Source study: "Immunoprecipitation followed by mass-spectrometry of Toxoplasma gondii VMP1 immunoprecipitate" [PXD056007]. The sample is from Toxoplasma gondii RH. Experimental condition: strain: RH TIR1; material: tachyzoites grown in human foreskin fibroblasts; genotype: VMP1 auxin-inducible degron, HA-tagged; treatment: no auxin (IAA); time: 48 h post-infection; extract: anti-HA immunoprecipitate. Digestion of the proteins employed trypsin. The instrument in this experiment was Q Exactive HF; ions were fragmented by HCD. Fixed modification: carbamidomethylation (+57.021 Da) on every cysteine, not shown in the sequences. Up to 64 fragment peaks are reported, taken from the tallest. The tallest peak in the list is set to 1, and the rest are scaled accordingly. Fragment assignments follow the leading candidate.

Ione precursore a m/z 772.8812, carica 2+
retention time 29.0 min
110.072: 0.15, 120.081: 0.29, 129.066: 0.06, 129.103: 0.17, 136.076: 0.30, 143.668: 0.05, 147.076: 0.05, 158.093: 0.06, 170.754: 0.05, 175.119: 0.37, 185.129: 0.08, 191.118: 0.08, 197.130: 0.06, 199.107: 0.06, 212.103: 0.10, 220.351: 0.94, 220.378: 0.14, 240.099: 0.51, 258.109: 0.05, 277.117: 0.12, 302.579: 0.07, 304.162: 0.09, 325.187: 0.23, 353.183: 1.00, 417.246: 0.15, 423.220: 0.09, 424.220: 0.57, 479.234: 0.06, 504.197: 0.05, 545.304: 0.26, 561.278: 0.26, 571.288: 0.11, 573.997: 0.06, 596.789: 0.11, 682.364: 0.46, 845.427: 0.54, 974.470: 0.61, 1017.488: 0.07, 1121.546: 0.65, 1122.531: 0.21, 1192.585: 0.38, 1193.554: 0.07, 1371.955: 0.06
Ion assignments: b_3 353.183, y_8 1121.546, y_7 974.470, b_4 424.220, y_6 845.427, b_2 240.099, y_5 682.364, y_9 1192.585, y_1 175.119, imm. Y 136.076, imm. F 120.081, y_4 545.304, y_8^2+ 561.278, a_3 325.187, imm. H 110.072, y_3 417.246, int(FE) 277.117, y_9^2+ 596.789, b_5 571.288, a_2 212.103, y_2 304.162, y_6^2+ 423.220, int(LA) 185.129, y_1-NH3 158.093
Interpretation: [-17.0265]-QQLAFEYHQLER, probability 99%
PTMs: cyclisation to pyroglutamate on the N-terminus
Bonds covered: 10 of 11
Protein: Uncharacterized protein (BN1205_060055, V4ZAT8)
Location: 142-153
Precursor neutral mass: 1543.748 Da
Residues the ladder does not order: Q1-Q2